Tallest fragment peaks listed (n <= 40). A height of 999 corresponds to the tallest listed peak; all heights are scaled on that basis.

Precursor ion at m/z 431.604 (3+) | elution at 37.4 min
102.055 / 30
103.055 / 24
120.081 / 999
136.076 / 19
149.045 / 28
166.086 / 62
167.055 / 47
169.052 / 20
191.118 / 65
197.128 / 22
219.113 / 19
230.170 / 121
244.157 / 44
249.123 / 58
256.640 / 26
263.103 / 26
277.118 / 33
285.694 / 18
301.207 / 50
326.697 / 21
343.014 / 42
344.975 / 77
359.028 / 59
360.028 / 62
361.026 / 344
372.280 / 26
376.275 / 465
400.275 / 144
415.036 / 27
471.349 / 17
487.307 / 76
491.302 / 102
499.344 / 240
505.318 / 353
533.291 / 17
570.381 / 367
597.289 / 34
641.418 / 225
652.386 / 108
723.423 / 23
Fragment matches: 376.275 y1; 505.318 y2; 652.386 y3; 326.697 y3^2; 723.423 y4; 301.207 b1; 400.275 b2; 499.344 b3; 570.381 b4; 641.418 b5; 487.307 y2-18; 244.157 y2-18^2; 372.280 a2; 471.349 a3; 191.118 internal AF-28; 219.113 internal AF; 249.123 internal FE-28; 277.118 internal FE; 102.055 E immonium; 120.081 F immonium; 230.170 intact tag
Candidate sequences: {"(tmt)-AVVAAFEK(tmt)": "secure"}
Modified residues: a TMT 6/10/11-plex tag on the N-terminus and a TMT 6/10/11-plex tag on K8 | Elemental formula: C55[13C]8H103N11[15N]2O15 | Bonds covered: 7 of 7 | Species: Oceanidesulfovibrio marinus | Neutral mass: 1291.790 Da | Order not fixed by the main ion series: none

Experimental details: Sample: Oceanidesulfovibrio marinus. Sample details: run type: fraction series; strain: CS1; material: cells. For digestion, trypsin was used. Recorded with HCD fragmentation (instrument: Q Exactive Plus).